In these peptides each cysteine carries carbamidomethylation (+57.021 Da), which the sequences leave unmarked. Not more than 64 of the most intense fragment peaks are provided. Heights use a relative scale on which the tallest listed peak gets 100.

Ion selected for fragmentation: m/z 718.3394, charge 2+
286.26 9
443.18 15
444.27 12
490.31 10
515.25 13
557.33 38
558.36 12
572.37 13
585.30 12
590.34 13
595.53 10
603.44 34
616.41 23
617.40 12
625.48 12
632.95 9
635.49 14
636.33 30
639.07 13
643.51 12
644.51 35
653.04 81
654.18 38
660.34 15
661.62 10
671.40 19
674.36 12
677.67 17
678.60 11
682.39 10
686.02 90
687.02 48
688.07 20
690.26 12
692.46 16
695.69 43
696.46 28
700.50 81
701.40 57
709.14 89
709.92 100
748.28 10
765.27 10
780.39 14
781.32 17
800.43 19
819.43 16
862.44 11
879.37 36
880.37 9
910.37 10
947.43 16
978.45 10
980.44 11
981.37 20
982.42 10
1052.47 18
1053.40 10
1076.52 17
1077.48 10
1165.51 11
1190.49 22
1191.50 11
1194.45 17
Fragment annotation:
* 636.33 = y5
* 765.27 = y6 +E
* 879.37 = y7 +N
* 978.45 = y8 +V
* 1194.45 = y10 +SE
* 557.33 = b5
* 671.40 = b6 +N
* 800.43 = b7 +E
* 947.43 = b8 +M[Oxidation]
* 1076.52 = b9 +E
* 1190.49 = b10 +N
* 748.28 = y6-NH3
* 653.04 = b11²⁺ or y11-H2O²⁺
* 709.14 = parent-H2O²⁺
* 558.36 = b5 13C
* 880.37 = y7 13C
* 1077.48 = b9 13C
* 1191.50 = b10 13C
ID: LKSEVNEM[Oxidation]ENNL, 99%
Modifications: oxidation on M8 | Precursor error: -1.3 ppm | Intensity explained: 31% | Bond coverage: 8 of 11 | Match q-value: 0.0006 | Cleavage: one end was not made by the enzyme

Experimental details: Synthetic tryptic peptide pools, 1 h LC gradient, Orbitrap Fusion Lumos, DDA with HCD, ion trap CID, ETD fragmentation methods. Sample conditions: run type: standard; material: synthetic tryptic peptide pool. Method used for fragmentation: CID. Fragment tolerance: 0.5 m/z. No biological sample was used; the peptides were synthesised.